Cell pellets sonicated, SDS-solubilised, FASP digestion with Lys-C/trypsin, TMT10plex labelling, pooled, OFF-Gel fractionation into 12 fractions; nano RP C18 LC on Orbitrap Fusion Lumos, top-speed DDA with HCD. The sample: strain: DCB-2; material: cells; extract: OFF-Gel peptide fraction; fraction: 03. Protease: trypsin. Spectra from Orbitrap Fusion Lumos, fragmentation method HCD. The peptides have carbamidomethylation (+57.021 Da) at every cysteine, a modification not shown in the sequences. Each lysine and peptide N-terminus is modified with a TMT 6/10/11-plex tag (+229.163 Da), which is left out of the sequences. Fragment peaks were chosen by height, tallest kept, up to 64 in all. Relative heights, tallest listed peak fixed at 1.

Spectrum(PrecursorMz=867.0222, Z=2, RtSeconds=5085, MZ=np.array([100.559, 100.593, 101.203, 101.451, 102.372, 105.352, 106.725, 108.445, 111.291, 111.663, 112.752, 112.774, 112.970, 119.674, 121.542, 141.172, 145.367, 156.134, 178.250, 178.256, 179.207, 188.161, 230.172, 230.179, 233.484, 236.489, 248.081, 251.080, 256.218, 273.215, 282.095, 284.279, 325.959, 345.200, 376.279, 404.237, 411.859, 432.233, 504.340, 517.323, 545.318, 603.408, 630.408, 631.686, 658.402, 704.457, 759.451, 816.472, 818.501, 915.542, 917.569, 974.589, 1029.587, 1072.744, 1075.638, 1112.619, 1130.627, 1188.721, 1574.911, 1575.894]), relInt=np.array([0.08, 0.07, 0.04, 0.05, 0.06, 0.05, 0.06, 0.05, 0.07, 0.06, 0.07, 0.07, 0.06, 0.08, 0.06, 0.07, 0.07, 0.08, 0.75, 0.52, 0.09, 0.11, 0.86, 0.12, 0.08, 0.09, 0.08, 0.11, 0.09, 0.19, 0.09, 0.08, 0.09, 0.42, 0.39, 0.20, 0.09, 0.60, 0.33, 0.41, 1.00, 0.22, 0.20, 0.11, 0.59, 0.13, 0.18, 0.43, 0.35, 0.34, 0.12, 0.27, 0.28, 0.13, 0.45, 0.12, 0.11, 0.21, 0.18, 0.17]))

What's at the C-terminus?
K, lysine.

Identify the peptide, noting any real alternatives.
DSLITGVNTVQK
Match probability: 99%

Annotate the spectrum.
376.28 y1
504.34 y2
603.41 y3
704.46 y4
818.50 y5
917.57 y6
974.59 y7
1075.64 y8
1188.72 y9
345.20 b1
432.23 b2
545.32 b3
658.40 b4
759.45 b5
816.47 b6
915.54 b7
1029.59 b8
1130.63 b9
1112.62 b9-H2O
404.24 a2
517.32 a3
630.41 a4
230.17 whole tag

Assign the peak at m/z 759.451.
m/z 759.451 is b5: the first 5 residues (DSLIT), charge 1+.

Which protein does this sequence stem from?
Beta sliding clamp (Dhaf_0002, B8FXW7), residues 8 to 19.

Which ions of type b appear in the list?
b1, b2, b3, b4, b5, b6, b7, b8 and b9.

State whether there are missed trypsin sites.
None were missed.